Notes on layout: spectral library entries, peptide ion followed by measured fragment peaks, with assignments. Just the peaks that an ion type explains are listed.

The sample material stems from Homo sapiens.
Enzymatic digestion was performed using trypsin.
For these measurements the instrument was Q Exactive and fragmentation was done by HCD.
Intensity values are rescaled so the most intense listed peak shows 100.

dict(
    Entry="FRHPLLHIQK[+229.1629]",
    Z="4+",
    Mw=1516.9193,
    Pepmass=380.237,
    ms2=[(120.081, 24, "F immonium"), (183.149, 18, "internal PL-28"), (207.124, 18, "internal HP-28"), (211.144, 11, "internal PL"), (221.121, 5, "b_3(2+)"), (223.155, 21, "internal LH-28"), (230.170, 67, "tag ion"), (235.119, 5, "internal HP"), (251.150, 23, "internal LH"), (287.150, 60, "b_2-17"), (304.177, 40, "b_2"), (326.190, 4, "b_5(2+)"), (348.204, 10, "internal HPL"), (364.235, 17, "internal LLH"), (376.276, 100, "y_1"), (377.742, 25, "y_4(2+)"), (413.240, 10, "a_3"), (424.209, 4, "b_3-17"), (441.236, 26, "b_3"), (461.287, 12, "internal HPLL"), (486.325, 11, "y_2-18"), (487.307, 36, "y_2-17"), (504.335, 79, "y_2"), (617.419, 30, "y_3"), (623.378, 10, "a_5"), (633.357, 4, "b_5-18"), (634.352, 3, "b_5-17"), (651.368, 15, "b_5"), (736.462, 24, "y_4-18"), (754.478, 3, "y_4"), (764.457, 35, "b_6")]
)
Match confidence: almost certain, 99%